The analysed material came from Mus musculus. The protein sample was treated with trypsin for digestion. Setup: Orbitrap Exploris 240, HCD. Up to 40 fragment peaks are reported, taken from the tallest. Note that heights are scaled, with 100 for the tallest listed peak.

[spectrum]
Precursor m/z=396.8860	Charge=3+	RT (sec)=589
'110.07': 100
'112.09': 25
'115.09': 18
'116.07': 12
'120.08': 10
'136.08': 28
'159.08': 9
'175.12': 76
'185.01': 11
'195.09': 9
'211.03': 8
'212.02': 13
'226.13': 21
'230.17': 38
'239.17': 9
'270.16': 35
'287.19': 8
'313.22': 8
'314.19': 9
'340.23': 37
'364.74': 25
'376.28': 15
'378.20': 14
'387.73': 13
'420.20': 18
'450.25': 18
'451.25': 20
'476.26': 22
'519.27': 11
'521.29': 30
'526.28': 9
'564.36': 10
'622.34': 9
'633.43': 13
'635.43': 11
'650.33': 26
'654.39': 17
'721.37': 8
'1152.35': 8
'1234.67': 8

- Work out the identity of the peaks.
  {"110.07": "immonium H", "112.09": "immonium R-NH3", "136.08": "immonium Y", "175.12": "y1", "226.13": "y3-NH3²⁺", "230.17": "tag ion", "270.16": "y4²⁺", "287.19": "b1", "314.19": "y2-NH3", "450.25": "b2", "451.25": "y3-NH3", "521.29": "b3", "622.34": "a4", "650.33": "b4", "721.37": "b5"}

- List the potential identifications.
  [TMT6plex]-GYAEAHRR
Confidence: very strong
Also possible: none found

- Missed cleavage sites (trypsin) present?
  1 in total, after R7.

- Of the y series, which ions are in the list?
  y1 and y4.